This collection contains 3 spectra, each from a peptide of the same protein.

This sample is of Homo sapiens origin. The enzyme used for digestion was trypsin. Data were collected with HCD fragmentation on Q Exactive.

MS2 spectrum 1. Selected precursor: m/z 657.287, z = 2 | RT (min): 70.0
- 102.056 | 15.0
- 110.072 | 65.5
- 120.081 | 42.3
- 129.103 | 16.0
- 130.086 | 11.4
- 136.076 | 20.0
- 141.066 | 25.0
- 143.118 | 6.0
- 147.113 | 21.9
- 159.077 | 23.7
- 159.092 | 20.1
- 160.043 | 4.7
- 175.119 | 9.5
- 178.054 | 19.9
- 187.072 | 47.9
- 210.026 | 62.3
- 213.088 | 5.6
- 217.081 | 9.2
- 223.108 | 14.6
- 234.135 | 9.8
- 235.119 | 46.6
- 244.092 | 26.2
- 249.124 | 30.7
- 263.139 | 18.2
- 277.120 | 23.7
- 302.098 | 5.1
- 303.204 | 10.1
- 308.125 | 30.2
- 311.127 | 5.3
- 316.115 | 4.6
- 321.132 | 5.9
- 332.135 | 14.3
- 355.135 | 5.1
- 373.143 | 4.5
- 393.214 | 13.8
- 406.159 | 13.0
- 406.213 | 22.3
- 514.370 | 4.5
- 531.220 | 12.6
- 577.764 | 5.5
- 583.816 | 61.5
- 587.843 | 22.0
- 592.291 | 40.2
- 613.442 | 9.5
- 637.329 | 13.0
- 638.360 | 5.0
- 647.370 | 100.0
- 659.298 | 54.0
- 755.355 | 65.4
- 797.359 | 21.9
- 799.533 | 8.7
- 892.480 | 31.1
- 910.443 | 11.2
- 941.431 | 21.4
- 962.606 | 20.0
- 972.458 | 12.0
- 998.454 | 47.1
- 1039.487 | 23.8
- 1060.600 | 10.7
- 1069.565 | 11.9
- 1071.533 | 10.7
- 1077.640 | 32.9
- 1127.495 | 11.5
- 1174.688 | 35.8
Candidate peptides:
* ADEGWYWCGVK [0.99]
Peak assignments:
- 102.056 | 15.0 "immonium E"
- 110.072 | 65.5 "none"
- 120.081 | 42.3 "none"
- 129.103 | 16.0 "y1-H2O"
- 130.086 | 11.4 "y1-NH3"
- 136.076 | 20.0 "immonium Y"
- 141.066 | 25.0 "none"
- 143.118 | 6.0 "none"
- 147.113 | 21.9 "y1"
- 159.077 | 23.7 "a2"
- 159.092 | 20.1 "immonium W"
- 160.043 | 4.7 "none"
- 175.119 | 9.5 "none"
- 178.054 | 19.9 "none"
- 187.072 | 47.9 "b2"
- 210.026 | 62.3 "none"
- 213.088 | 5.6 "none"
- 217.081 | 9.2 "none"
- 223.108 | 14.6 "none"
- 234.135 | 9.8 "none"
- 235.119 | 46.6 "none"
- 244.092 | 26.2 "none"
- 249.124 | 30.7 "none"
- 263.139 | 18.2 "none"
- 277.120 | 23.7 "none"
- 302.098 | 5.1 "int. DEG"
- 303.204 | 10.1 "y3"
- 308.125 | 30.2 "none"
- 311.127 | 5.3 "none"
- 316.115 | 4.6 "b3"
- 321.132 | 5.9 "none"
- 332.135 | 14.3 "none"
- 355.135 | 5.1 "none"
- 373.143 | 4.5 "none"
- 393.214 | 13.8 "none"
- 406.159 | 13.0 "none"
- 406.213 | 22.3 "y4"
- 514.370 | 4.5 "none"
- 531.220 | 12.6 "none"
- 577.764 | 5.5 "none"
- 583.816 | 61.5 "none"
- 587.843 | 22.0 "none"
- 592.291 | 40.2 "y5"
- 613.442 | 9.5 "none"
- 637.329 | 13.0 "none"
- 638.360 | 5.0 "none"
- 647.370 | 100.0 "none"
- 659.298 | 54.0 "none"
- 755.355 | 65.4 "y6"
- 797.359 | 21.9 "none"
- 799.533 | 8.7 "none"
- 892.480 | 31.1 "none"
- 910.443 | 11.2 "none"
- 941.431 | 21.4 "y7"
- 962.606 | 20.0 "none"
- 972.458 | 12.0 "none"
- 998.454 | 47.1 "y8"
- 1039.487 | 23.8 "none"
- 1060.600 | 10.7 "none"
- 1069.565 | 11.9 "none"
- 1071.533 | 10.7 "none"
- 1077.640 | 32.9 "none"
- 1127.495 | 11.5 "y9"
- 1174.688 | 35.8 "none"

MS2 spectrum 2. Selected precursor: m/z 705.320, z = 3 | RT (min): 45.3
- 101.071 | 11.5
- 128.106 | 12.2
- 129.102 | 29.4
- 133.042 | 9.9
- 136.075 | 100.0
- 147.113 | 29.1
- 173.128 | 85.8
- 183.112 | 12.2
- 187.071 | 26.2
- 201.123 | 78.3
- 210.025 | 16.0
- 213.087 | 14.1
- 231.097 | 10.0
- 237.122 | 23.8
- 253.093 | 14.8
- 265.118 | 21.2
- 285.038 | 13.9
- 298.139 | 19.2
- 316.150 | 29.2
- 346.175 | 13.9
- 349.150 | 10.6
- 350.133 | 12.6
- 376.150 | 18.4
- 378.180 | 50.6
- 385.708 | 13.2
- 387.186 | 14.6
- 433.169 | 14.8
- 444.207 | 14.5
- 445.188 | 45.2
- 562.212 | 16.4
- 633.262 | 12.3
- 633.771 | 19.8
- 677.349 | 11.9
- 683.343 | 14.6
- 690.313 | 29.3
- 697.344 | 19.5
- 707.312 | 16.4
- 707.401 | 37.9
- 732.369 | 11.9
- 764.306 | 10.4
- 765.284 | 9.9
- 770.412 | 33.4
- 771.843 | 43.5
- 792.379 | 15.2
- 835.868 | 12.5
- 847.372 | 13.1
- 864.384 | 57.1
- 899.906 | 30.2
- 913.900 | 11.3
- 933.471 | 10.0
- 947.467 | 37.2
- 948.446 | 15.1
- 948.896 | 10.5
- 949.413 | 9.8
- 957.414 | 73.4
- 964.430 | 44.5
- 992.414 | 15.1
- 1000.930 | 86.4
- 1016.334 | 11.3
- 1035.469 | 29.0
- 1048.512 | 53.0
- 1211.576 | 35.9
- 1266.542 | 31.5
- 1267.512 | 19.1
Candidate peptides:
* LSDAGQYLCQAGDDSNSNKK [0.99]
Peak assignments:
- 101.071 | 11.5 "immonium Q"
- 128.106 | 12.2 "none"
- 129.102 | 29.4 "y1-H2O"
- 133.042 | 9.9 "none"
- 136.075 | 100.0 "immonium Y"
- 147.113 | 29.1 "y1"
- 173.128 | 85.8 "a2"
- 183.112 | 12.2 "b2-H2O"
- 187.071 | 26.2 "int. DA"
- 201.123 | 78.3 "b2"
- 210.025 | 16.0 "none"
- 213.087 | 14.1 "none"
- 231.097 | 10.0 "none"
- 237.122 | 23.8 "none"
- 253.093 | 14.8 "none"
- 265.118 | 21.2 "none"
- 285.038 | 13.9 "none"
- 298.139 | 19.2 "b3-H2O"
- 316.150 | 29.2 "b3"
- 346.175 | 13.9 "none"
- 349.150 | 10.6 "int. GQY"
- 350.133 | 12.6 "none"
- 376.150 | 18.4 "none"
- 378.180 | 50.6 "none"
- 385.708 | 13.2 "none"
- 387.186 | 14.6 "b4"
- 433.169 | 14.8 "none"
- 444.207 | 14.5 "b5"
- 445.188 | 45.2 "none"
- 562.212 | 16.4 "none"
- 633.262 | 12.3 "none"
- 633.771 | 19.8 "y12^2"
- 677.349 | 11.9 "y6"
- 683.343 | 14.6 "none"
- 690.313 | 29.3 "y13^2"
- 697.344 | 19.5 "none"
- 707.312 | 16.4 "none"
- 707.401 | 37.9 "none"
- 732.369 | 11.9 "none"
- 764.306 | 10.4 "none"
- 765.284 | 9.9 "none"
- 770.412 | 33.4 "none"
- 771.843 | 43.5 "y14^2"
- 792.379 | 15.2 "y7"
- 835.868 | 12.5 "y15^2"
- 847.372 | 13.1 "none"
- 864.384 | 57.1 "y16^2"
- 899.906 | 30.2 "y17^2"
- 913.900 | 11.3 "none"
- 933.471 | 10.0 "none"
- 947.467 | 37.2 "none"
- 948.446 | 15.1 "none"
- 948.896 | 10.5 "y18-NH3^2"
- 949.413 | 9.8 "none"
- 957.414 | 73.4 "y18^2"
- 964.430 | 44.5 "y9"
- 992.414 | 15.1 "y19-NH3^2"
- 1000.930 | 86.4 "y19^2"
- 1016.334 | 11.3 "none"
- 1035.469 | 29.0 "y10"
- 1048.512 | 53.0 "none"
- 1211.576 | 35.9 "none"
- 1266.542 | 31.5 "y12"
- 1267.512 | 19.1 "none"

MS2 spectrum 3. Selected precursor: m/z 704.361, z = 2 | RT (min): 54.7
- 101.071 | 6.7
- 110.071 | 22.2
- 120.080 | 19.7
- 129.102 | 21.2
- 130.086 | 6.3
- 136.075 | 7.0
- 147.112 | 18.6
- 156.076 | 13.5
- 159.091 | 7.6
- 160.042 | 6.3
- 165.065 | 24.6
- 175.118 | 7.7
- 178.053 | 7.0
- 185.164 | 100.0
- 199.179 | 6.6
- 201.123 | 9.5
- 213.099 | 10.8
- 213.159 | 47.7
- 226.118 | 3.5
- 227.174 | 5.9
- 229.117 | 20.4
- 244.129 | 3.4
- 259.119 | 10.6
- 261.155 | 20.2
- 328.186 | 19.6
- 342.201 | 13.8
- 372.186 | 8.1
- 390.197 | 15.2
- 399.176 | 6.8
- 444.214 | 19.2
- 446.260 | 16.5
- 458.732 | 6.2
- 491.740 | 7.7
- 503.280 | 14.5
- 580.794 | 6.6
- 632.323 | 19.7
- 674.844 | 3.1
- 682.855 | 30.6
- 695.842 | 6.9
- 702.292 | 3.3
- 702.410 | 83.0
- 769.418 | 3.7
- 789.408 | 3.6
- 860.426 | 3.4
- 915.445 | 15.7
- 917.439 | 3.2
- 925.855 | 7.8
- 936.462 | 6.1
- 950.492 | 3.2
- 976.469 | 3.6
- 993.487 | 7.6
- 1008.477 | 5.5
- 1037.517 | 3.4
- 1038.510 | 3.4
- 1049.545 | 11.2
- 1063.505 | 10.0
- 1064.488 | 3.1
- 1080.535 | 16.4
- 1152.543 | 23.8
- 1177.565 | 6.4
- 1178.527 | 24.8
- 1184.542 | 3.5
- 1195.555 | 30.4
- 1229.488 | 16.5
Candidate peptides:
* VLDSGFR(cit)EIENK [0.90]
Peak assignments:
- 101.071 | 6.7 "none"
- 110.071 | 22.2 "none"
- 120.080 | 19.7 "immonium F"
- 129.102 | 21.2 "y1-H2O"
- 130.086 | 6.3 "y1-NH3"
- 136.075 | 7.0 "none"
- 147.112 | 18.6 "y1"
- 156.076 | 13.5 "none"
- 159.091 | 7.6 "none"
- 160.042 | 6.3 "none"
- 165.065 | 24.6 "none"
- 175.118 | 7.7 "none"
- 178.053 | 7.0 "none"
- 185.164 | 100.0 "a2"
- 199.179 | 6.6 "none"
- 201.123 | 9.5 "int. LD-CO"
- 213.099 | 10.8 "none"
- 213.159 | 47.7 "b2"
- 226.118 | 3.5 "none"
- 227.174 | 5.9 "none"
- 229.117 | 20.4 "int. LD"
- 244.129 | 3.4 "y2-NH3"
- 259.119 | 10.6 "none"
- 261.155 | 20.2 "y2"
- 328.186 | 19.6 "b3"
- 342.201 | 13.8 "none"
- 372.186 | 8.1 "y3-H2O"
- 390.197 | 15.2 "y3"
- 399.176 | 6.8 "none"
- 444.214 | 19.2 "b8-H2O^2"
- 446.260 | 16.5 "none"
- 458.732 | 6.2 "none"
- 491.740 | 7.7 "none"
- 503.280 | 14.5 "y4"
- 580.794 | 6.6 "none"
- 632.323 | 19.7 "y5"
- 674.844 | 3.1 "none"
- 682.855 | 30.6 "none"
- 695.842 | 6.9 "p-NH3^2"
- 702.292 | 3.3 "none"
- 702.410 | 83.0 "none"
- 769.418 | 3.7 "none"
- 789.408 | 3.6 "y6"
- 860.426 | 3.4 "none"
- 915.445 | 15.7 "none"
- 917.439 | 3.2 "none"
- 925.855 | 7.8 "none"
- 936.462 | 6.1 "none"
- 950.492 | 3.2 "none"
- 976.469 | 3.6 "y8-NH3"
- 993.487 | 7.6 "y8"
- 1008.477 | 5.5 "none"
- 1037.517 | 3.4 "none"
- 1038.510 | 3.4 "none"
- 1049.545 | 11.2 "none"
- 1063.505 | 10.0 "y9-NH3"
- 1064.488 | 3.1 "none"
- 1080.535 | 16.4 "y9"
- 1152.543 | 23.8 "none"
- 1177.565 | 6.4 "none"
- 1178.527 | 24.8 "y10-NH3"
- 1184.542 | 3.5 "none"
- 1195.555 | 30.4 "y10"
- 1229.488 | 16.5 "none"

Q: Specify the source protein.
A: Polymeric immunoglobulin receptor (PIGR, P01833).

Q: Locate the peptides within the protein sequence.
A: LSDAGQYLCQAGDDSNSNKK (212-231), ADEGWYWCGVK (537-547), VLDSGFREIENK (586-597).

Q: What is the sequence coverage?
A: Coverage = 43/764 residues = 6%.